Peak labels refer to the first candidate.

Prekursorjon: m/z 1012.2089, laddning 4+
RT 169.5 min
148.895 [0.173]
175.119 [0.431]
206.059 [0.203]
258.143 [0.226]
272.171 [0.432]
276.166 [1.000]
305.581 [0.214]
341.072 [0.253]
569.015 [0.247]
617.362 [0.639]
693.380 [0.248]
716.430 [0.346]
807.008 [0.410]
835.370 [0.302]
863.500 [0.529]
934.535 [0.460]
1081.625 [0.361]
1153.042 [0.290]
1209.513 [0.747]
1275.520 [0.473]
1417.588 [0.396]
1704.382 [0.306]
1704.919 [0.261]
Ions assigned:
- 276.166: y2+
- 1209.513: b21++
- 617.362: y5+
- 863.500: y7+
- 934.535: y8+
- 175.119: y1+
- 1417.588: b25++
- 716.430: y6+
- 1153.042: y20++
Peptide: TGSDC(cam)EVIAHLYEEHGEEFVDMLDGMFAFVLLDTR
How sure: 90%
PTMs: carbamidomethylation on C5
Calculated monoisotopic mass: 4044.8220 Da
Bond coverage: 9 of 34
Order not fixed by the main ion series: T1-H15, G16-D21, M22-G25, M26-F27, L31-D33

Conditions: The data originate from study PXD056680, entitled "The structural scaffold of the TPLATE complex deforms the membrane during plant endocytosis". Material from Arabidopsis thaliana was analysed. The peptides result from digestion with trypsin.